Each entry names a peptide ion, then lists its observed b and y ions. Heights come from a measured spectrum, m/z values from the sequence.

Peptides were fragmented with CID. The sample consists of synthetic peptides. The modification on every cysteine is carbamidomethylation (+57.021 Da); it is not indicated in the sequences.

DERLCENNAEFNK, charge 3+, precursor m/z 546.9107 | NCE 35
[245.077, 64][b2] [261.156, 64][y2] [337.650, 106][b5^2+] [361.677, 85][y6^2+] [401.178, 128][b3] [402.171, 234][b6^2+] [408.224, 383][y3] [418.698, 106][y7^2+]
[459.193, 383][b7^2+] [483.220, 64][y8^2+] [514.262, 213][b4] [516.214, 914][b8^2+] [537.267, 999][y4] [551.733, 42][b9^2+] [563.235, 85][y9^2+] [608.304, 829][y5]
[616.254, 298][b10^2+] [619.777, 85][y10^2+] [674.293, 191][b5] [689.788, 213][b11^2+] [697.828, 191][y11^2+] [722.347, 319][y6] [746.810, 191][b12^2+] [803.335, 170][b6]
[836.390, 106][y7] [917.378, 64][b7] [965.432, 42][y8] [1031.421, 21][b8]

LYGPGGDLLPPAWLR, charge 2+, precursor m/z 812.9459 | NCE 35
[288.203, 30][y2] [426.758, 20][y7^2+] [431.229, 20][b4] [474.282, 50][y3] [483.300, 10][y8^2+] [488.250, 20][b5] [545.272, 40][b6] [569.324, 20][y10^2+]
[642.372, 80][y5] [646.362, 170][y12^2+] [660.299, 50][b7] [674.872, 180][y13^2+] [739.425, 999][y6] [756.404, 110][y14^2+] [773.383, 150][b8] [852.509, 110][y7]
[886.467, 350][b9] [965.593, 90][y8] [983.520, 10][b10] [1080.572, 40][b11] [1137.641, 50][y10] [1151.609, 60][b12] [1194.663, 10][y11] [1291.716, 20][y12]
[1337.689, 20][b13] [1348.737, 20][y13] [1450.773, 30][b14]

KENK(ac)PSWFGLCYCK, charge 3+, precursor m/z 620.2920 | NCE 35
[186.598, 10][b3^2+] [271.650, 20][b4^2+] [307.143, 40][y2] [315.622, 50][y4^2+] [320.177, 20][b5^2+] [363.693, 20][b6^2+] [372.188, 90][b3] [400.675, 190][y6^2+]
[456.732, 180][b7^2+] [470.207, 230][y3] [474.209, 390][y7^2+] [530.267, 629][b8^2+] [542.293, 350][b4] [558.777, 180][b9^2+] [567.249, 120][y8^2+] [610.765, 420][y9^2+]
[630.237, 470][y4] [639.346, 20][b5] [659.291, 240][y10^2+] [695.335, 290][b11^2+] [726.378, 100][b6] [743.321, 140][y5] [744.344, 60][y11^2+] [776.866, 90][b12^2+]
[800.343, 999][y6] [801.366, 220][y12^2+] [856.882, 539][b13^2+] [865.887, 50][y13^2+] [912.457, 220][b7] [947.411, 310][y7] [1059.526, 130][b8] [1116.547, 40][b9]
[1133.491, 20][y8] [1229.631, 10][b10]

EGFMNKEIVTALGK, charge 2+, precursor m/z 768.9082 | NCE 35
[317.218, 180][y3] [334.140, 60][b3] [388.255, 240][y4] [465.180, 40][b4] [475.226, 10][b8^2+] [479.800, 50][y9^2+] [489.303, 769][y5] [524.760, 30][b9^2+]
[536.822, 230][y10^2+] [575.284, 40][b10^2+] [579.223, 10][b5] [588.372, 589][y6] [602.342, 420][y11^2+] [610.803, 20][b11^2+] [667.345, 30][b12^2+] [675.876, 509][y12^2+]
[695.855, 60][b13^2+] [701.456, 440][y7] [704.387, 310][y13^2+] [707.318, 190][b6] [830.498, 999][y8] [836.361, 80][b7] [949.445, 130][b8] [958.593, 20][y9]
[1048.513, 250][b9] [1072.636, 370][y10] [1149.561, 110][b10] [1203.677, 120][y11] [1220.598, 100][b11] [1333.682, 190][b12] [1390.703, 50][b13] [1407.766, 20][y13]

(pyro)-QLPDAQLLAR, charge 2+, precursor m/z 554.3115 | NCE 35
[175.119, 30][y1] [246.156, 130][y2] [359.240, 100][y3] [437.203, 30][b4] [442.253, 999][y8^2+] [472.324, 160][y4] [508.240, 90][b5] [600.383, 90][y5]
[636.299, 80][b6] [671.420, 20][y6] [749.383, 120][b7] [786.447, 10][y7] [862.467, 160][b8] [933.504, 70][b9]

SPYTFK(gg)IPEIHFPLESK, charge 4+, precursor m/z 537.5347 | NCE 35
[234.145, 30][y2] [287.166, 10][y5^2+] [348.155, 10][b3] [399.549, 300][y10^3+] [419.708, 40][b6^2+] [437.243, 20][y11^3+] [449.203, 40][b4] [476.271, 170][y4]
[485.771, 70][y8^2+] [517.956, 60][y12^3+] [525.605, 30][b12^3+] [550.293, 10][y9^2+] [566.979, 30][y13^3+] [573.324, 30][y5] [589.298, 20][b9^2+] [596.271, 120][b5]
[598.819, 999][y10^2+] [638.665, 40][b15^3+] [655.361, 280][y11^2+] [687.367, 20][y16^3+] [720.393, 20][y6] [838.409, 40][b6] [951.493, 40][b7]

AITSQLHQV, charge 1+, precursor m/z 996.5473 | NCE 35
[383.204, 190][y3] [496.288, 60][y4] [501.267, 40][b5] [614.351, 90][b6] [624.346, 20][y5] [711.378, 80][y6] [751.410, 549][b7] [812.426, 140][y7]
[879.468, 999][b8]

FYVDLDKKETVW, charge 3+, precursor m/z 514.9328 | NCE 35
[205.097, 40][y1] [311.139, 90][b2] [395.727, 40][y6^2+] [505.271, 30][b8^2+] [525.234, 10][b4] [567.295, 70][y9^2+] [616.830, 999][y10^2+] [669.851, 110][b11^2+]
[698.361, 310][y11^2+]

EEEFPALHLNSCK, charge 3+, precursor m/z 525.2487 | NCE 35
[259.092, 40][b2] [307.143, 54][y2] [379.684, 243][y6^2+] [388.135, 27][b3] [394.175, 95][y3] [436.226, 607][y7^2+] [471.745, 580][y8^2+] [477.222, 81][b8^2+]
[508.218, 338][y4] [520.271, 999][y9^2+] [533.764, 54][b9^2+] [593.805, 864][y10^2+] [621.302, 446][y5] [632.256, 27][b5] [658.327, 675][y11^2+] [722.848, 13][y12^2+]
[758.361, 594][y6] [871.445, 324][y7] [942.483, 67][y8]

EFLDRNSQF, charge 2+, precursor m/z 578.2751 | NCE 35
[166.086, 137][y1] [277.118, 392][b2] [294.145, 176][y2] [326.164, 39][y5^2+] [381.177, 98][y3] [390.202, 59][b3] [431.706, 196][b7^2+] [440.220, 255][y7^2+]
[495.736, 999][b8^2+] [505.229, 98][b4] [513.754, 59][y8^2+] [651.321, 196][y5] [661.330, 98][b5] [766.348, 431][y6] [775.373, 118][b6] [862.405, 215][b7]
[879.432, 411][y7] [990.464, 255][b8]

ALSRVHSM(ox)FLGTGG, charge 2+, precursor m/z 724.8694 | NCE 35
[234.108, 18][y3] [291.130, 18][y4] [376.214, 18][b7^2+] [404.214, 71][y5] [428.262, 125][b4] [449.732, 107][b8^2+] [511.242, 71][y10^2+] [523.266, 999][b9^2+]
[527.330, 285][b5] [551.282, 143][y6] [579.808, 535][b10^2+] [589.293, 71][y11^2+] [608.319, 660][b11^2+] [632.809, 107][y12^2+] [658.843, 571][b12^2+] [664.389, 749][b6]
[687.353, 339][b13^2+] [689.351, 125][y13^2+] [698.318, 143][y7] [751.421, 143][b7] [785.350, 143][y8] [898.456, 214][b8] [922.409, 125][y9] [1021.477, 36][y10]
[1045.525, 178][b9] [1158.609, 178][b10] [1177.578, 36][y11] [1215.630, 36][b11]

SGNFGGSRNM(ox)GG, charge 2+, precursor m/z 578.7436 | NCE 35
[259.104, 140][b3] [280.096, 40][y3] [394.139, 60][y4] [406.172, 260][b4] [439.199, 20][b9^2+] [449.695, 120][y9^2+] [463.194, 70][b5] [506.717, 130][y10^2+]
[512.717, 350][b10^2+] [520.215, 40][b6] [535.228, 20][y11^2+] [541.228, 80][b11^2+] [550.240, 110][y5] [607.247, 10][b7] [637.272, 130][y6] [694.294, 360][y7]
[751.315, 999][y8] [763.348, 150][b8] [877.391, 80][b9] [898.384, 250][y9]

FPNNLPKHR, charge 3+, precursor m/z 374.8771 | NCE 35
[175.119, 20][y1] [245.128, 20][b2] [269.166, 10][y4^2+] [312.178, 20][y2] [325.708, 360][y5^2+] [440.273, 250][y3] [474.756, 10][b8^2+] [488.278, 999][y8^2+]
[537.326, 20][y4]